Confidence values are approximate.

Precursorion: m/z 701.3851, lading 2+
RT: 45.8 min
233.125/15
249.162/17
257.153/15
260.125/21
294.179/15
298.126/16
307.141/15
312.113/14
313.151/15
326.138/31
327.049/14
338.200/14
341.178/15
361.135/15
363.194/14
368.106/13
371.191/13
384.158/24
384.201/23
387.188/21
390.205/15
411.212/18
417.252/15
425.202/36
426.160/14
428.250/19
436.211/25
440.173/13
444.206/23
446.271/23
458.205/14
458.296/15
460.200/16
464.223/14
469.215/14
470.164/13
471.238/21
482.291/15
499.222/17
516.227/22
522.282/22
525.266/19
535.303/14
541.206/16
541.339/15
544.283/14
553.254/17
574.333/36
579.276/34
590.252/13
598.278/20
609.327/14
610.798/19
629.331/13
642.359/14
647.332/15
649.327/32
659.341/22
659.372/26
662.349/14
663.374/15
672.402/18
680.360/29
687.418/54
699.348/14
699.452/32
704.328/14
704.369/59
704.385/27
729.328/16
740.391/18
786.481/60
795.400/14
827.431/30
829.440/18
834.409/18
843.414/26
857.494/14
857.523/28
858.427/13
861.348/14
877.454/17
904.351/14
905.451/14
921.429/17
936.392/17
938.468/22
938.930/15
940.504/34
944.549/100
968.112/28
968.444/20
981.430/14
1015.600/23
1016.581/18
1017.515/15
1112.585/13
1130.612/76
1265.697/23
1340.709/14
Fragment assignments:
446.271: y4
574.333: y5 +Q
687.418: y6 +I
786.481: y7 +V
857.523: y8 +A
944.549: y9 +S
1015.600: y10 +A
1130.612: y11 +D
387.188: b4
1112.585: y11-H2O
598.278: b7-H2O
428.250: int(VIQS)
Sequence: ATVDASAVIQSAIR
Probability: 0.99
Other possibilities: none found
Molecular formula: C59H104N18O21 | Calculated mass: 1400.7623 Da | Mass error: -4.8 ppm | Bonds covered: 8 of 13 | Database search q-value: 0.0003 | Precursor neutral mass: 1400.756 Da

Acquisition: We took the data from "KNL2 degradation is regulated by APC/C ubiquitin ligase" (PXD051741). Organism of origin: Arabidopsis thaliana. Conditions of this sample: extract: IgG bead affinity purification, in-gel tryptic digest. The digestion used trypsin. Instrument of acquisition: maXis.